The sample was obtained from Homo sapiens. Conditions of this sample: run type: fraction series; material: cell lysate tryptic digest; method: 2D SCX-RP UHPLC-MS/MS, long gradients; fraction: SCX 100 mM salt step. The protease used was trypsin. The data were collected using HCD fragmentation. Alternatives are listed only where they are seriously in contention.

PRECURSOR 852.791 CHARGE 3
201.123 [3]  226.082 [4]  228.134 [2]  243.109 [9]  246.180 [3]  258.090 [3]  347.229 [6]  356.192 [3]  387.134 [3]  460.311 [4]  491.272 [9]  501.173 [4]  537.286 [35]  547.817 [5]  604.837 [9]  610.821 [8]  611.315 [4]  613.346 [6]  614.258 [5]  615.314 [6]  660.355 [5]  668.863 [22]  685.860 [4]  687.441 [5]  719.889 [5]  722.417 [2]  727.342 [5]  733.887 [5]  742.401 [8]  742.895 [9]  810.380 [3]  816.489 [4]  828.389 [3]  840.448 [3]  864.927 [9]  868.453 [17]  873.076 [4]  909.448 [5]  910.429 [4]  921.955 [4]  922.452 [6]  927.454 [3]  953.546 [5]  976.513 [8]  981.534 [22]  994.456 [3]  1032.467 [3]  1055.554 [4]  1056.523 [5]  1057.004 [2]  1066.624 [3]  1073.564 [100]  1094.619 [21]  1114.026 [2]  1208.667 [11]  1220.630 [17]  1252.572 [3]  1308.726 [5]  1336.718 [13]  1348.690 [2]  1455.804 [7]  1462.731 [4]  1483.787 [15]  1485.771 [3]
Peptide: LSQ(+0.98)ERPGVLLNQFPC(+57.02)ENLLTVK
Probability correct: 99%
Molecular formula: C113H186N30O35S; Monoisotopic mass: 2555.3418 Da; Bond coverage: 14 of 21; Neutral mass: 2555.351 Da; Residues the ladder does not order: L1-S2, Q3-R5, P6-V8, N17-L18, V21-K22
Fragment annotation:
| m/z | ion |
|---|---|
| 246.180 | y2 +VK |
| 347.229 | y3 +T |
| 460.311 | y4 +L |
| 687.441 | y6 +NL |
| 816.489 | y7 +E |
| 976.513 | y8 +C(+57.02) |
| 1073.564 | y9 +P |
| 537.286 | y9++ |
| 1220.630 | y10 +F |
| 610.821 | y10++ |
| 1348.690 | y11 +Q |
| 1462.731 | y12 +N |
| 201.123 | b2 +LS |
| 615.314 | b5 +Q(+0.98)ER |
| 868.453 | b8 +PGV |
| 981.534 | b9 +L |
| 491.272 | b9++ |
| 1094.619 | b10 +L |
| 547.817 | b10++ |
| 1208.667 | b11 +N |
| 604.837 | b11++ |
| 1336.718 | b12 +Q |
| 668.863 | b12++ |
| 1483.787 | b13 +F |
| 742.401 | b13++ |
| 1055.554 | y9-H2O |
| 660.355 | b12-NH3++ |
| 733.887 | b13-NH3++ |
| 953.546 | a9 |
| 1066.624 | a10 |
| 1308.726 | a12 |
| 1455.804 | a13 |
| 228.134 | internal LN |
| 243.109 | internal NQ |
| 258.090 | internal PC(+57.02) |
| 356.192 | internal LNQ |
| 387.134 | internal PC(+57.02)E |
| 501.173 | internal PC(+57.02)EN |
| 614.258 | internal PC(+57.02)ENL |
| 727.342 | internal PC(+57.02)ENLL |
| 742.895 | b13++ 13C |